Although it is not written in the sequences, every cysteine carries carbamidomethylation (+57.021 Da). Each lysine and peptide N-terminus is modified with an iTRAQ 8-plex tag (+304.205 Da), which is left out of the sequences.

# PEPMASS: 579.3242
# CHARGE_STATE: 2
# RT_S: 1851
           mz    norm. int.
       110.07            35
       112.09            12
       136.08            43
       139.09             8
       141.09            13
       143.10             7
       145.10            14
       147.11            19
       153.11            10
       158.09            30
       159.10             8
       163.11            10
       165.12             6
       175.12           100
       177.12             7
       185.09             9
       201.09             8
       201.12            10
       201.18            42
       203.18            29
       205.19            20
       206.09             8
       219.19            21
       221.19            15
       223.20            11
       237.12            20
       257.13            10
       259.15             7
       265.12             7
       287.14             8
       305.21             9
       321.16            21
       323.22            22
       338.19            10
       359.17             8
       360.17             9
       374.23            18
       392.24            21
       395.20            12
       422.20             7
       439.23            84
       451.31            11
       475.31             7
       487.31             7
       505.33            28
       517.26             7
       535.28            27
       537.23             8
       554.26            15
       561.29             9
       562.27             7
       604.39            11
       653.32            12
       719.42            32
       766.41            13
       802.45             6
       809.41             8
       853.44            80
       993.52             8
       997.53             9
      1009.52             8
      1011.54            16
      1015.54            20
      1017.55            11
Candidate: SLVDTYR (confidence 0.99)
Mods: only the fixed ones; Formula: C44[13C]7H84N13[15N]O16; Calculated monoisotopic mass: 1156.6395 Da; Explained intensity: 41%; Backbone bonds with an ion: 6 of 6; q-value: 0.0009; Taxon: Capra hircus; Order not shown by the fragments: none
Peak identities:
112.09,immonium R-NH3
136.08,immonium Y
158.09,y1-NH3
175.12,y1
321.16,y2-NH3
338.19,y2
392.24,b1
422.20,y3-NH3
439.23,y3
487.31,b2-H2O
505.33,b2
537.23,y4-NH3
554.26,y4
604.39,b3
653.32,y5
719.42,b4
766.41,y6
802.45,b5-H2O

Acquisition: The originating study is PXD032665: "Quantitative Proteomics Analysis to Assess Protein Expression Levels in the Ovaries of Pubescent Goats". Sample origin: Capra hircus. The sample: strain: Anhui white goat; material: ovary; itraq mix: prepubertal and pubertal ovaries. Digested with trypsin. Acquisition instrument: Q Exactive HF.